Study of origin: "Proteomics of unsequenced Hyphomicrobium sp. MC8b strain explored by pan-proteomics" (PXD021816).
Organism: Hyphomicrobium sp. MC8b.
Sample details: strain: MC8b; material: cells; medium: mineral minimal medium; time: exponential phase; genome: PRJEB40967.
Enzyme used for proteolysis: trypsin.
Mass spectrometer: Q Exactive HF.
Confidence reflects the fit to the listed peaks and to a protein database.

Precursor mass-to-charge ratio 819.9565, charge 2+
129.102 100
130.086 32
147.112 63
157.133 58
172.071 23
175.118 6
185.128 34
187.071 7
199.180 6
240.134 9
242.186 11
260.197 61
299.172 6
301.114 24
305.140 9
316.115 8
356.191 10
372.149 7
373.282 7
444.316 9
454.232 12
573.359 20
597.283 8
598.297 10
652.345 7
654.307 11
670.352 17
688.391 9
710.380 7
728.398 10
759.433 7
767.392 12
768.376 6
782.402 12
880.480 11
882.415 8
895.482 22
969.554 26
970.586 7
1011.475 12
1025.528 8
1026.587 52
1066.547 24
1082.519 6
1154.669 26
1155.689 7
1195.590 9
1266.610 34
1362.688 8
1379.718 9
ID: ALNGEKGPLADEAIIK
Estimated probability: 0.99
Other candidates: none
Monoisotopic mass: 1637.8988 Da
Error: -0.2 ppm
Precursor neutral mass: 1637.898 Da
Fragment annotation:
ion	m/z
y1-H2O+	129.102
y1-NH3+	130.086
y1+	147.112
a2+	157.133
internal NG	172.071
b2+	185.128
internal GE	187.071
y2-H2O+	242.186
y2+	260.197
b3+	299.172
internal NGE	301.114
internal ADE	316.115
b4+	356.191
y3+	373.282
y4+	444.316
y5+	573.359
internal PLADEA	597.283
b12++	598.297
b7-H2O+	652.345
b7+	670.352
y6+	688.391
y7+	759.433
b8+	767.392
b9+	880.480
y9+	969.554
y10+	1026.587
b11+	1066.547
y11+	1154.669
b12+	1195.590
b13+	1266.610
b14-NH3+	1362.688
b14+	1379.718